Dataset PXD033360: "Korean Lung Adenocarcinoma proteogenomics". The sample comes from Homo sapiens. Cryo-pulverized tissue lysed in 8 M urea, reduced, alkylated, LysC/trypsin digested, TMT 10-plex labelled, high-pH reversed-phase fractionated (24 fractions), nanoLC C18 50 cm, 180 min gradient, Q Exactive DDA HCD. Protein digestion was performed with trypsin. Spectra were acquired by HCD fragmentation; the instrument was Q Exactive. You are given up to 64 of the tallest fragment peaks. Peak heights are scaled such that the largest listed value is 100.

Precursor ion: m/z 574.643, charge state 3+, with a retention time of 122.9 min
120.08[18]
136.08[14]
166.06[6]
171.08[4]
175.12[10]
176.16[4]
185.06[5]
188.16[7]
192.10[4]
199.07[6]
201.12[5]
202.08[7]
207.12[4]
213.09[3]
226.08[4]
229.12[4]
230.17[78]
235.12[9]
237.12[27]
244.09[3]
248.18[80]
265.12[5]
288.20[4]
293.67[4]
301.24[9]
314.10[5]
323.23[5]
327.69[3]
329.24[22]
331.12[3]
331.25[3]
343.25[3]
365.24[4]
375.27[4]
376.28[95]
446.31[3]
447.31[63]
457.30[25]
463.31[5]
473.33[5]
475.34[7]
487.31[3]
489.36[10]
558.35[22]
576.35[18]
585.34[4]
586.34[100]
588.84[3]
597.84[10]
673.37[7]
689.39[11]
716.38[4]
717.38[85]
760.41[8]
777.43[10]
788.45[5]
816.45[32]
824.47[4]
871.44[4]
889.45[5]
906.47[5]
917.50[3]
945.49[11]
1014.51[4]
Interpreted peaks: {"201.12": "internal-VE-CO", "202.08": "internal-SN", "226.08": "internal-NE-H2O", "229.12": "internal-VE", "230.17": "whole tag", "244.09": "internal-NE", "301.24": "a1", "329.24": "b1", "331.12": "internal-ESN", "376.28": "y1", "447.31": "y2", "457.30": "b2", "558.35": "a3", "576.35": "y3", "586.34": "b3", "673.37": "y4-NH3", "689.39": "a4", "717.38": "b4", "760.41": "y5-NH3", "777.43": "y5", "788.45": "a5", "816.45": "b5", "889.45": "y6-NH3", "906.47": "y6", "917.50": "a6", "945.49": "b6", "1014.51": "b7-H2O"}
Potential peptides: {"(tmt)-VQEMVESNEAK(tmt)": "99%"}
PTMs: a TMT 6/10/11-plex tag on the N-terminus and a TMT 6/10/11-plex tag on K11
Monoisotopic mass: 1720.9071 Da
Intensity explained: 68%
Cleavages seen: 9 of 10
From protein: GTPase-activating protein and VPS9 domain-containing protein 1 (GAPVD1, Q14C86)
Location: 247-257